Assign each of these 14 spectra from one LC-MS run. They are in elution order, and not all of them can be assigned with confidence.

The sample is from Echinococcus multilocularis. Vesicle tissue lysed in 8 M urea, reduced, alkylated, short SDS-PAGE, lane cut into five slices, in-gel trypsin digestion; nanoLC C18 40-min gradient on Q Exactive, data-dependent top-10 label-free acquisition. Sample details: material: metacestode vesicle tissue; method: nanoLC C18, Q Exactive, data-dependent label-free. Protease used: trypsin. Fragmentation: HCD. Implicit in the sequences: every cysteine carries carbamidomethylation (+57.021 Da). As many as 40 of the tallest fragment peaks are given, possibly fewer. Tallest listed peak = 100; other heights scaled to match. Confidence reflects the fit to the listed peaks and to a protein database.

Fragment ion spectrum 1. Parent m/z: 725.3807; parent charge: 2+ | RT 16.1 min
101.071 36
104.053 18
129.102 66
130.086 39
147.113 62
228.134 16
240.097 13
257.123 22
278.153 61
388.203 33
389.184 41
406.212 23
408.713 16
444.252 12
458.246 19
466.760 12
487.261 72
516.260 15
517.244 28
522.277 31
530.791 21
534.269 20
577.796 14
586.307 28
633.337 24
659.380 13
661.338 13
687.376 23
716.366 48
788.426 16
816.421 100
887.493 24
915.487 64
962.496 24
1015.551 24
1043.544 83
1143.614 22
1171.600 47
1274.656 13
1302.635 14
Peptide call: RKSDSIEVQQMK with an M+1 precursor (prob. 99%)
Chemical formula: C59H105N19O21S
Intensity explained: 94%
Order taken from the database: R1-D4, S5-I6
Peaks accounted for: {"101.07": "imm. Q", "104.05": "imm. M", "129.10": "y1-H2O", "130.09": "y1-NH3", "147.11": "y1", "228.13": "internal-VQ", "257.12": "internal-QQ", "278.15": "y2", "388.20": "y3-H2O", "389.18": "y3-NH3", "406.21": "y3", "408.71": "b7²⁺", "458.25": "b8²⁺", "487.26": "b4", "516.26": "y4-H2O", "517.24": "y4-NH3", "522.28": "b9²⁺", "534.27": "y4", "577.80": "b10-NH3²⁺", "586.31": "b10²⁺", "633.34": "y5", "659.38": "a6", "687.38": "b6", "716.37": "precursor-NH3²⁺", "788.43": "a7", "816.42": "b7", "887.49": "a8", "915.49": "b8", "962.50": "y8", "1015.55": "a9", "1043.54": "b9", "1143.61": "a10", "1171.60": "b10", "1274.66": "a11", "1302.64": "b11"}

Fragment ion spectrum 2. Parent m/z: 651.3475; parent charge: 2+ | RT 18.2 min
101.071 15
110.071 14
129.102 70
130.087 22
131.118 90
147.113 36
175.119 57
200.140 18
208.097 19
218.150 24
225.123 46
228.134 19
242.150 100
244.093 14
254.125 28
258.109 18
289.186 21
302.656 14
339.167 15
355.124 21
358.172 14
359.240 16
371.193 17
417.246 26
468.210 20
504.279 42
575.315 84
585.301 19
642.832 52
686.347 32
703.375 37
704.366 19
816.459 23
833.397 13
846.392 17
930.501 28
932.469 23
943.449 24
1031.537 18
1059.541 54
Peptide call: LQENLQASGAAAK with an M+1 precursor (prob. 99%)
Chemical formula: C54H93N17O20
Intensity explained: 63%
Order taken from the database: L1-Q2, G9-A10
Peaks accounted for: {"101.07": "imm. Q", "129.10": "y1-H2O", "130.09": "y1-NH3", "147.11": "y1", "200.14": "y2-H2O", "218.15": "y2", "225.12": "b2-NH3", "228.13": "internal-NL", "242.15": "b2", "244.09": "internal-EN", "258.11": "internal-QE", "289.19": "y3", "371.19": "b3", "417.25": "y5", "468.21": "b4-NH3", "504.28": "y6", "575.32": "y7", "585.30": "y12-H2O²⁺", "686.35": "y8-NH3", "703.38": "y8", "816.46": "y9", "930.50": "y10", "1059.54": "y11"}

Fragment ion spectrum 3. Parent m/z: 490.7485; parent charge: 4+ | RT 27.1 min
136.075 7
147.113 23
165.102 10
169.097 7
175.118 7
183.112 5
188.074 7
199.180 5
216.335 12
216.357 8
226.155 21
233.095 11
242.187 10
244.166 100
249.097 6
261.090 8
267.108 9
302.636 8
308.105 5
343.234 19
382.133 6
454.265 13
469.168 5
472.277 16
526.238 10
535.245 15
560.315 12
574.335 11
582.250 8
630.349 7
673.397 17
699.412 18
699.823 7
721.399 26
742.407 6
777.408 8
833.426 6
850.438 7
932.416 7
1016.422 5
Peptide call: KLTEESDEHLFSAEVPK with an M+1 precursor (prob. 99%)
Chemical formula: C86H135N21O31
Intensity explained: 57%
Order taken from the database: K1-L2, E5-E8, S12-V15
Peaks accounted for: {"147.11": "y1", "226.16": "y2-H2O", "242.19": "b2", "244.17": "y2", "249.10": "internal-EH-H2O", "267.11": "internal-EH", "343.23": "b3", "382.13": "internal-DEH", "454.27": "b4-H2O", "469.17": "internal-SDEH", "472.28": "b4", "526.24": "b9-H2O²⁺", "535.25": "b9²⁺", "630.35": "y6", "699.82": "b12-H2O²⁺", "777.41": "y7", "932.42": "b8"}

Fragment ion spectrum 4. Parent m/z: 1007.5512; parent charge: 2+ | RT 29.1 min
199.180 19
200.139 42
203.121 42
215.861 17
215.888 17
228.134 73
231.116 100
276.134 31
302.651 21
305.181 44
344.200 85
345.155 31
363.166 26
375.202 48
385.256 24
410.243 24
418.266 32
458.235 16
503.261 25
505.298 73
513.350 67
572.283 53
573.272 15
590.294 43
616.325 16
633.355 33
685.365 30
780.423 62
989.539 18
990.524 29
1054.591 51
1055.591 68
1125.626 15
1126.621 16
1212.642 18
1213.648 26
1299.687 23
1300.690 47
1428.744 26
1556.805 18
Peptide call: MVLIQQSSAPTVEDKPLR with an M+2 precursor (prob. 80%); alternatively MVLIQQ(deam)SSAPTVEDKPLR with an M+1 precursor (prob. 10%)
Peaks accounted for, assuming the first: {"203.12": "a2", "231.12": "b2", "344.20": "b3", "385.26": "y3", "513.35": "y4", "1054.59": "y9", "1055.59": "y9 isotope", "1125.63": "y10", "1126.62": "y10 isotope", "1299.69": "y12", "1300.69": "y12 isotope"}

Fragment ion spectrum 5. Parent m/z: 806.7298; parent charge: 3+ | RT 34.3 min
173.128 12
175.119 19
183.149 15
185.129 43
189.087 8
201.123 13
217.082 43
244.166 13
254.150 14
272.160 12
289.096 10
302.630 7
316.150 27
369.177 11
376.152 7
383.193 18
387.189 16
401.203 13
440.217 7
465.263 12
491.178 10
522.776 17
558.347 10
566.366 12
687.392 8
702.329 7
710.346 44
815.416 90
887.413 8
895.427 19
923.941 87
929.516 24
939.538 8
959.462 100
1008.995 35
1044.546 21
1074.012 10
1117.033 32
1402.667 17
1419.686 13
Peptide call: AISEVAGCPLPYDDLEEVRQR with an M+1 precursor (prob. 99%)
Chemical formula: C103H165N29O36S
Intensity explained: 90%
Order taken from the database: A1-I2, P9-L10, P11-D13, L15-E16, V18-Q20
Peaks accounted for: {"173.13": "internal-IS-CO", "175.12": "y1", "185.13": "b2", "189.09": "internal-SE-CO", "201.12": "internal-IS", "217.08": "internal-SE", "244.17": "a3", "254.15": "b3-H2O", "272.16": "b3", "289.10": "internal-AGC", "316.15": "internal-SEV", "376.15": "internal-PYD", "383.19": "b4-H2O", "387.19": "internal-SEVA", "401.20": "b4", "465.26": "y7²⁺", "491.18": "internal-PYDD", "522.78": "y8²⁺", "558.35": "y4", "687.39": "y5", "710.35": "y11²⁺", "815.42": "y13²⁺", "895.43": "y14²⁺", "923.94": "y15²⁺", "929.52": "y7", "959.46": "y16²⁺", "1009.00": "y17²⁺", "1044.55": "y8", "1117.03": "y19²⁺", "1402.67": "y11-NH3", "1419.69": "y11"}

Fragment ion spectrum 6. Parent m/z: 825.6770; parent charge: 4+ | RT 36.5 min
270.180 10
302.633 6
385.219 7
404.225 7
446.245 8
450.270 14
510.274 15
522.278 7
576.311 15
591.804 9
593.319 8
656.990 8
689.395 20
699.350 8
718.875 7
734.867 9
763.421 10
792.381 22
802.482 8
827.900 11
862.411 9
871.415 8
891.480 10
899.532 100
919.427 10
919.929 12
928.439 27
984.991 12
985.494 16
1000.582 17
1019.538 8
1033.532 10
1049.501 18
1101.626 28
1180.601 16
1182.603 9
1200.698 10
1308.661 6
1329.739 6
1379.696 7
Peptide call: RLDHAGLQQYSQADASNLEVTTPLLNSSLR with an M+2 precursor (prob. 99%)
Chemical formula: C140H229N43O49
Intensity explained: 82%
Order taken from the database: R1-D3, G6-L7, S11-Q12, N26-R30
Peaks accounted for: {"385.22": "b3", "446.25": "b8²⁺", "450.27": "y8²⁺", "510.27": "b9²⁺", "522.28": "b4", "576.31": "y5", "591.80": "b10²⁺", "593.32": "b5", "656.99": "b18³⁺", "689.40": "y6", "699.35": "b12²⁺", "734.87": "b13²⁺", "763.42": "b7", "792.38": "b14²⁺", "802.48": "y7", "827.90": "b15²⁺", "862.41": "b16-H2O²⁺", "871.42": "b16²⁺", "891.48": "b8", "899.53": "y8", "919.43": "b17-H2O²⁺", "919.93": "b17-NH3²⁺", "928.44": "b17²⁺", "1000.58": "y9", "1019.54": "b9", "1049.50": "b19²⁺", "1101.63": "y10", "1182.60": "b10", "1200.70": "y11", "1329.74": "y12"}

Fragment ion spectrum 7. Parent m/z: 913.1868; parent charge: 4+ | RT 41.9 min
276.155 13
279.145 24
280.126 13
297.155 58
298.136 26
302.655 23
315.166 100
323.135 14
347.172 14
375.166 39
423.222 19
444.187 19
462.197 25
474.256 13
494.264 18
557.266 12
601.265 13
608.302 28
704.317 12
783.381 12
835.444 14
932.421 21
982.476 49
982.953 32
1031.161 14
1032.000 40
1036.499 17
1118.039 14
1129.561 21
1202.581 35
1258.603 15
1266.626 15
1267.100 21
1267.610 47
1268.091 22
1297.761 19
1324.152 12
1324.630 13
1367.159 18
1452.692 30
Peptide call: NSLPEPNYSIEGNGIVTCHIGEHFFNINAFEK with an M+2 precursor (prob. 95%)
Chemical formula: C163H239N43O51S
Intensity explained: 73%
Order taken from the database: N1-L3, P4-E5, P6-Y8, S9-I10, G12-I15, T17-H19, G21-E22, N26-I27, E31-K32
Peaks accounted for: {"276.16": "y2", "297.16": "b3-H2O", "298.14": "b3-NH3", "315.17": "b3", "375.17": "internal-PNY", "423.22": "y3", "462.20": "internal-PNYS", "494.26": "y4", "601.27": "internal-PEPNY", "608.30": "y5", "783.38": "y13²⁺", "835.44": "y7", "982.48": "y16²⁺", "1032.00": "y17²⁺", "1036.50": "y27³⁺", "1118.04": "b21-H2O²⁺", "1129.56": "y9", "1202.58": "y21²⁺", "1258.60": "y22-NH3²⁺", "1266.63": "y10", "1267.10": "y22²⁺", "1267.61": "y22²⁺ isotope", "1324.63": "b24-H2O²⁺", "1367.16": "y24²⁺", "1452.69": "y12"}

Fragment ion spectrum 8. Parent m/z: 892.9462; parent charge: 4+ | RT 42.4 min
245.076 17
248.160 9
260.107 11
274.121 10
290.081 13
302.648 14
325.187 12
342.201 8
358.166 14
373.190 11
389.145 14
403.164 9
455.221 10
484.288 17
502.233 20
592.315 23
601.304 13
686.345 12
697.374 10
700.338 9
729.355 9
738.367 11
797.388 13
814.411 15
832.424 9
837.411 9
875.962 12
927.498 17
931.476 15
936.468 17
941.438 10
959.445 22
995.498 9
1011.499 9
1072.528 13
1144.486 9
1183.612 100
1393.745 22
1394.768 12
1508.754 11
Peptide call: VLCEVQTELLDEMQQSGVNPIPEDMKVHVTK with an M+2 precursor (prob. 90%)
Chemical formula: C152H252N40O52S3
Intensity explained: 67%
Order taken from the database: V1-C3, T7-E8, L10-Q15, S16-N19, P20-I21, P22-V27, H28-V29, T30-K31
Peaks accounted for: {"245.08": "internal-DE", "248.16": "y2", "260.11": "internal-MQ", "274.12": "internal-LC", "290.08": "internal-CE", "325.19": "internal-NPI", "342.20": "internal-LLD", "373.19": "b3", "403.16": "internal-LCE", "484.29": "y4", "502.23": "b4", "592.32": "y10²⁺", "601.30": "b5", "697.37": "y12²⁺", "729.36": "b6", "832.42": "y22³⁺", "875.96": "y16²⁺", "931.48": "y17-NH3²⁺", "941.44": "b8-H2O", "959.45": "b8", "995.50": "y18-NH3²⁺", "1072.53": "b9", "1183.61": "y10", "1393.75": "y12"}

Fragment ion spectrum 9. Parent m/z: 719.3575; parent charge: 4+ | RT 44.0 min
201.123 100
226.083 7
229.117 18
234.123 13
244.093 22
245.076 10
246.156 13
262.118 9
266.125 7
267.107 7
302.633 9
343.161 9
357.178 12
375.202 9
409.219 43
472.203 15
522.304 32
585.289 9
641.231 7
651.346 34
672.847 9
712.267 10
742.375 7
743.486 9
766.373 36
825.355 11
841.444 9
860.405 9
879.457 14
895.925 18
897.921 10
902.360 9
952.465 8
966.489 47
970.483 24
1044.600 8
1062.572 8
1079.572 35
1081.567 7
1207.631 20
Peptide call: DLNELKQELAMDEHQISLDELYAR with an M+1 precursor (prob. 99%)
Chemical formula: C123H197N33O44S
Intensity explained: 83%
Order taken from the database: D1-L2, K6-Q7, M11-E13, A23-R24
Peaks accounted for: {"201.12": "a2", "226.08": "internal-NE-H2O", "229.12": "b2", "244.09": "internal-NE", "245.08": "internal-DE", "246.16": "y2", "266.13": "internal-HQ", "267.11": "internal-EH", "343.16": "b3", "357.18": "internal-LNE", "409.22": "y3", "472.20": "b4", "522.30": "y4", "585.29": "b5", "651.35": "y5", "672.85": "y11²⁺", "766.37": "y6", "841.44": "b7", "860.41": "y14²⁺", "879.46": "y7", "895.93": "y15²⁺", "897.92": "b15²⁺", "952.47": "y16²⁺", "966.49": "y8", "970.48": "b8", "1079.57": "y9", "1207.63": "y10"}

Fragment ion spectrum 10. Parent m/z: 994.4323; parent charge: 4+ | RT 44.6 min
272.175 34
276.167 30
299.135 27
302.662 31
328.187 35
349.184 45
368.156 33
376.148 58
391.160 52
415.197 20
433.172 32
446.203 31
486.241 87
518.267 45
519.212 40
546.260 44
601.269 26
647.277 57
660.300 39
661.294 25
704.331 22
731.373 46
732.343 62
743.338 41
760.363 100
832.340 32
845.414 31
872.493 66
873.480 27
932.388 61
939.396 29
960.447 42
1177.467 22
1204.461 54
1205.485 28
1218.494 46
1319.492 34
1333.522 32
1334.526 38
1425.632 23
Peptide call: DFQQQLPYDGLWIDM(ox)NEPSNFVDGSNQGCDHSSR with an M+2 precursor (prob. 85%)
Chemical formula: C168H242N48O61S2
Intensity explained: 52%
Order taken from the database: D1-Q3, P7-L11, W12-E17, P18-V22, G24-C29, S32-R34
Peaks accounted for: {"299.14": "internal-PSN", "349.18": "y3", "376.15": "internal-PYD", "391.16": "b3", "415.20": "internal-WID", "433.17": "internal-PYDG", "446.20": "internal-PSNF", "486.24": "y4", "519.21": "b4", "601.27": "y5", "647.28": "b5", "660.30": "internal-PSNFVD", "743.34": "b6-NH3", "760.36": "b6", "932.39": "y17²⁺", "1204.46": "y11", "1319.49": "y12", "1334.53": "y23²⁺"}

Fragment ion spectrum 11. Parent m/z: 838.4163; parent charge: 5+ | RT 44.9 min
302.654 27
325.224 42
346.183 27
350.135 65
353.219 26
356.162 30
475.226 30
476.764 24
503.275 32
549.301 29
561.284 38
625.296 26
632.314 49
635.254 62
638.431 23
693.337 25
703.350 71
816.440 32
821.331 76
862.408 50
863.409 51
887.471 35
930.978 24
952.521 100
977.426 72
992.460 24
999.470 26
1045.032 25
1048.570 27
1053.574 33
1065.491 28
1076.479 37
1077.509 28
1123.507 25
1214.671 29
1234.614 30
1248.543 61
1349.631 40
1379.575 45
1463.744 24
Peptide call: GPVVTLGYFKEPGLTAQALDKEGWLHMGDVGVWCEGNR with an M+1 precursor (prob. 90%)
Chemical formula: C188H284N50O55S2
Intensity explained: 34%
Order taken from the database: G1-V4, T5-E11, P12-D20, K21-H26, G28-D29, G31-V32, G36-R38
Peaks accounted for: {"325.22": "a4", "346.18": "y3", "353.22": "b4", "475.23": "y4", "635.25": "y5", "821.33": "y6", "977.43": "y8", "999.47": "y27³⁺", "1065.49": "y18²⁺", "1076.48": "y9", "1248.54": "y11", "1379.58": "y12"}

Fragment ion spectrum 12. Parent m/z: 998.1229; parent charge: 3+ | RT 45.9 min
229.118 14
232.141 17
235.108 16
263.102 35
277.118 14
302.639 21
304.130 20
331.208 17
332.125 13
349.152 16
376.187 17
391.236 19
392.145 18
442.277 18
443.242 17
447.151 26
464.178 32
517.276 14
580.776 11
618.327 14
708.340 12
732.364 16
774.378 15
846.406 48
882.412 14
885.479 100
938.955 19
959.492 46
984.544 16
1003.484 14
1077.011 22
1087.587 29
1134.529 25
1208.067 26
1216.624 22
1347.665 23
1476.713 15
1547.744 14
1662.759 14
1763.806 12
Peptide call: SNFDLFDFELTDAEMEKLNNTGEVGR with an M+1 precursor (prob. 75%); alternatively SN(deam)FDLFDFELTDAEMEKLNNTGEVGR (prob. 15%)
Peaks accounted for, assuming the first: {"229.12": "internal-DL", "232.14": "y2", "235.11": "internal-FD-CO", "263.10": "internal-FD", "277.12": "internal-FE", "331.21": "y3", "332.13": "b3-NH3", "349.15": "b3", "376.19": "internal-FDL", "392.15": "internal-DFE", "447.15": "b4-NH3", "464.18": "b4", "517.28": "y5", "618.33": "y6", "732.36": "y7", "774.38": "y14²⁺", "846.41": "y8", "882.41": "y16²⁺", "938.96": "y17²⁺", "959.49": "y9", "1003.48": "y18²⁺", "1077.01": "y19²⁺", "1087.59": "y10", "1134.53": "y20²⁺", "1208.07": "y21²⁺", "1216.62": "y11", "1347.67": "y12", "1476.71": "y13", "1547.74": "y14", "1662.76": "y15", "1763.81": "y16"}

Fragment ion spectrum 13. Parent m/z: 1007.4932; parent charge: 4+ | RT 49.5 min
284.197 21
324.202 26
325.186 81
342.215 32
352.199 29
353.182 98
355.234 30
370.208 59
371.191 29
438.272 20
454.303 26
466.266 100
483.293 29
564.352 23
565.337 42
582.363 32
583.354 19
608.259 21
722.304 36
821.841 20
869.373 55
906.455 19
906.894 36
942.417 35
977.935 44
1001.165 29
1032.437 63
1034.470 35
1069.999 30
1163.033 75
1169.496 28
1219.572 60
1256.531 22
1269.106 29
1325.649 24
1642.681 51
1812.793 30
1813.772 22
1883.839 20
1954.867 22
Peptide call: LWSAEKPYDLLYEYVFEDKLDNM(ox)QLGCVWTVGK with an M+1 precursor (prob. 25%)
Peaks accounted for: {"906.46": "y8", "1070.00": "y18-NH3²⁺"}

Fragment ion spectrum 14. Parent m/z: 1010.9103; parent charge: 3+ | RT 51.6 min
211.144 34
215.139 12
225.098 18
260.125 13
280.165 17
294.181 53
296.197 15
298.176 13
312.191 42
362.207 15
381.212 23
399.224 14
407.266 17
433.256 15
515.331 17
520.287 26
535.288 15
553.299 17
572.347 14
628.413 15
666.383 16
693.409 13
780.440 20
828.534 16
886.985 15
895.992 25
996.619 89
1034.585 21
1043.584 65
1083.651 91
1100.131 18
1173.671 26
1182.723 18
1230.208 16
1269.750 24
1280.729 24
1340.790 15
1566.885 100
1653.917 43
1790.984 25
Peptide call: TASPLTIFLPVVHSPEASVSPASLLAGLVR with an M+1 precursor (prob. 99%)
Chemical formula: C139H229N35O40
Intensity explained: 92%
Order taken from the database: T1-S3, P4-L5, P10-V12, P15-E16, P21-A22, S23-L24, A26-R30
Peaks accounted for: {"211.14": "internal-PL", "215.14": "internal-LT", "225.10": "internal-HS", "260.13": "b3", "280.17": "internal-SPL-H2O", "294.18": "internal-PLT-H2O", "296.20": "internal-PVV", "298.18": "internal-SPL", "312.19": "internal-PLT", "362.21": "internal-TIF", "399.22": "internal-SPLT", "433.26": "internal-PVVH", "515.33": "y5", "520.29": "internal-PVVHS", "553.30": "b6-H2O", "572.35": "internal-PLTIF", "628.41": "y6", "666.38": "b7-H2O", "828.53": "y8", "886.99": "y18-H2O²⁺", "895.99": "y18²⁺", "996.62": "y10", "1034.59": "y21-H2O²⁺", "1043.58": "y21²⁺", "1083.65": "y11", "1100.13": "y22²⁺", "1173.67": "y23²⁺", "1182.72": "y12", "1230.21": "y24²⁺", "1269.75": "y13", "1280.73": "y25²⁺", "1340.79": "y14", "1566.89": "y16", "1653.92": "y17", "1790.98": "y18"}